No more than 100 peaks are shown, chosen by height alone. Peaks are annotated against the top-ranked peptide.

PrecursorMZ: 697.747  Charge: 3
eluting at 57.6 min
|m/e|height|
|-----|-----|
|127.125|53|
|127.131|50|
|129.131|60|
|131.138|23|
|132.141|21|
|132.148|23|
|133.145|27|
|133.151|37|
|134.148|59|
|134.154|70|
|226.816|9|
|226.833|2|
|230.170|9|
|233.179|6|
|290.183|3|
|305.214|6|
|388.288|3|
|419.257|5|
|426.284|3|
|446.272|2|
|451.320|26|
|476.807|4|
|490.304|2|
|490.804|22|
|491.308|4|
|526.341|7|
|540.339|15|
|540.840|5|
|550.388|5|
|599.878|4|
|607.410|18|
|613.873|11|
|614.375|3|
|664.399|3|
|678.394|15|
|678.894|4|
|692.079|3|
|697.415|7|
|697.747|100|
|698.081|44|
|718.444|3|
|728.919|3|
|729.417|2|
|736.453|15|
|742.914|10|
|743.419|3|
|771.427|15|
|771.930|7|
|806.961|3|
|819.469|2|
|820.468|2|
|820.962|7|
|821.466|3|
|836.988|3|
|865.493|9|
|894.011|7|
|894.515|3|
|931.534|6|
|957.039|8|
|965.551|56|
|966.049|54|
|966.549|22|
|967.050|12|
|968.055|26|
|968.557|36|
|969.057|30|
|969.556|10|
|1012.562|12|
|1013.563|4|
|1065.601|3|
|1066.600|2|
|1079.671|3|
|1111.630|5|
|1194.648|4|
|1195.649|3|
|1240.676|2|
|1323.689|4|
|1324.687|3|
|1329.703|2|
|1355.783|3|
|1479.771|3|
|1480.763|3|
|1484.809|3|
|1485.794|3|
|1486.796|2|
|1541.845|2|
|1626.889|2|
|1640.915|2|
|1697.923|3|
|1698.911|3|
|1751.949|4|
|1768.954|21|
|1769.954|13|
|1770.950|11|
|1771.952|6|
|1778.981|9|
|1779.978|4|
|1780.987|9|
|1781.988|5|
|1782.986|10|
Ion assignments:
  451.32 y1
  550.39 y2
  607.41 y3
  736.45 y4
  865.49 y5
  1012.56 y6
  1111.63 y7
  1240.68 y8
  836.99 y9++
  419.26 b1
  426.28 b2++
  490.80 b3++
  1079.67 b4
  540.34 b4++
  613.87 b5++
  1355.78 b6
  678.39 b6++
  742.91 b7++
  1541.85 b8
  771.43 b8++
  1640.92 b9
  820.96 b9++
  718.44 y4-H2O
  697.75 prec+++
  305.21 cleaved tag
  127.13 reporter ion
  127.13 reporter ion
  129.13 reporter ion
  131.14 reporter ion
  132.14 reporter ion
  132.15 reporter ion
  133.15 reporter ion
  133.15 reporter ion
  134.15 reporter ion
  134.15 reporter ion
  491.31 b3++ iso1
  540.84 b4++ iso1
  614.38 b5++ iso1
  678.89 b6++ iso1
  698.08 prec+++ iso1
  743.42 b7++ iso1
  771.93 b8++ iso1
  821.47 b9++ iso1
  1013.56 y6 iso1
Peptide call: [TMTpro]-NK[TMTpro]EVFEEGVK[TMTpro], probability 99%
Modifications: a TMTpro tag on the N-terminus, a TMTpro tag on K2 and a TMTpro tag on K10; Elemental formula: C76[13C]21H158N16[15N]6O27; Intensity explained: 63%; Bond coverage: 9 of 9; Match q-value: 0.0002; Organism: Bdellovibrio bacteriovorus; Residues whose order the peaks leave open: none

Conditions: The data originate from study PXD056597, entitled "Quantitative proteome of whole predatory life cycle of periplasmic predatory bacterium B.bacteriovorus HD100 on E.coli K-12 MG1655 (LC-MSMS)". Sampled organism(s): Bdellovibrio bacteriovorus HD100. Experimental condition: strain: HD100 and K-12 MG1655; material: cell pellet; genotype: wild type; medium: Ca/HEPES buffer. enzyme=trypsin. MS instrument: Orbitrap Fusion Lumos.